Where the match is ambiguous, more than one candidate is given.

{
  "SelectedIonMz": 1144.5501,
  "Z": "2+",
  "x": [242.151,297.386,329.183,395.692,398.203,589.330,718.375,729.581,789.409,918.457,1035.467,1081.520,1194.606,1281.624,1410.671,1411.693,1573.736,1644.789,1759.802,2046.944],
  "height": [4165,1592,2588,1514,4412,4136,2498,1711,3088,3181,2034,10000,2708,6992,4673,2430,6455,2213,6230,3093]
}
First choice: IQSSIDAYESLYEAESVNAAK
ID confidence: 99%
Molecular formula: C99H154N24O38
Monoisotopic mass: 2287.0856 Da
Explained intensity: 88%
Source protein: Outer membrane protein TolC (SAMN05444388_102476, A0A1M5JCZ8)
Residues: 116-136
Order not fixed by the main ion series: I1-Q2, S4-I5, S16-K21
Annotation: 242.15 (b2) | 329.18 (b3) | 398.20 (b4-H2O) | 589.33 (y6) | 718.38 (y7) | 789.41 (y8) | 918.46 (y9) | 1081.52 (y10) | 1194.61 (y11) | 1281.62 (y12) | 1410.67 (y13) | 1573.74 (y14) | 1644.79 (y15) | 1759.80 (y16) | 2046.94 (y19)

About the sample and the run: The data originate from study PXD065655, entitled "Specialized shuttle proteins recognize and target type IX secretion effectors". The sample material stems from Flavobacterium johnsoniae. Sample conditions: strain: CJ1827 (streptomycin-resistant derivative of ATCC 17061); material: cell lysate; medium: Casitone Yeast Extract (CYE); extract: anti-GFP co-immunoprecipitation after DSSO cross-linking. Peptides were produced with trypsin as the protease. Mass spectrometer used: Q Exactive Plus. Fragment m/z values are singly charged equivalents where a charge could be assigned, and as recorded otherwise.